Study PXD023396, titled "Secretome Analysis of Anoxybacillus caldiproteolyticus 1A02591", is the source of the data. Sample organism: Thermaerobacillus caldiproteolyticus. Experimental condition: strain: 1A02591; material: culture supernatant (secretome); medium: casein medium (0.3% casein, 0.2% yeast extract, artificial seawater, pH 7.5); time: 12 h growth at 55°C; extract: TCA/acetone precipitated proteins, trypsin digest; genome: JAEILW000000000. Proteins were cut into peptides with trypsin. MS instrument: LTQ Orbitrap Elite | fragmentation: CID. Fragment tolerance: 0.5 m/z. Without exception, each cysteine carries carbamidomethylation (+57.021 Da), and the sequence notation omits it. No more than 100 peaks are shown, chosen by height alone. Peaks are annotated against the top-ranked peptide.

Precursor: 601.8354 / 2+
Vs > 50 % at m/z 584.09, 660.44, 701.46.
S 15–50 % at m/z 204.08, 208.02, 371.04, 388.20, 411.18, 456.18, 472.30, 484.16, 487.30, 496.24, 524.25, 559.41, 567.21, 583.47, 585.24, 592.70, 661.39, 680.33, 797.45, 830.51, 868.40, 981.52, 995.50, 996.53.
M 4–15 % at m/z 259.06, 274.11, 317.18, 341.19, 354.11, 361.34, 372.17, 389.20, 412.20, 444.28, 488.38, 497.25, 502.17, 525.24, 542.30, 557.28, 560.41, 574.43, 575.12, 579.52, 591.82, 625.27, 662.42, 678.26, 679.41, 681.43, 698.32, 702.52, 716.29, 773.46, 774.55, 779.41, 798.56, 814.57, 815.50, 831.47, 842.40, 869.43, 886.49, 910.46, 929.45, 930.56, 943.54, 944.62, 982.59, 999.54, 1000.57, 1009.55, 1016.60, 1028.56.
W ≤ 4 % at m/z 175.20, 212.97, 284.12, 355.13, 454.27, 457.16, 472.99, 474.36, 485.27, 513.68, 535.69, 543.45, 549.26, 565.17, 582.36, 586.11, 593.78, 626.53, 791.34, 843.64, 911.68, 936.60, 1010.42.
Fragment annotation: 204.08 (y2 +GK); 317.18 (y3 +I); 388.20 (y4 +A); 487.30 (y5 +V); 701.46 (y7 +TI); 814.57 (y8 +L); 929.45 (y9 +D); 1016.60 (y10 +S); 274.11 (b3 +EGS); 502.17 (b5 +DL); 716.29 (b7 +TI); 886.49 (b9 +VA); 999.54 (b10 +I); 371.04 (b4-H2O); 484.16 (b5-H2O); 698.32 (b7-H2O); 868.40 (b9-H2O); 981.52 (b10-H2O); 797.45 (b8-H2O or y8-NH3); 592.70 (precursor-H2O 2+); 372.17 (b4-H2O M+1); 485.27 (b5-H2O M+1); 488.38 (y5 M+1); 702.52 (y7 M+1); 869.43 (b9-H2O M+1); 930.56 (y9 M+1); 982.59 (b10-H2O M+1); 1000.57 (b10 M+1)
Top hit: EGSDLTIVAIGK (99%)
Mods: none
Molecular formula: C52H91N13O19
Monoisotopic mass: 1201.6554 Da
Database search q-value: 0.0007
Organism: Thermaerobacillus caldiproteolyticus
Residues whose order the peaks leave open: E1-G2, T6-I7, G11-K12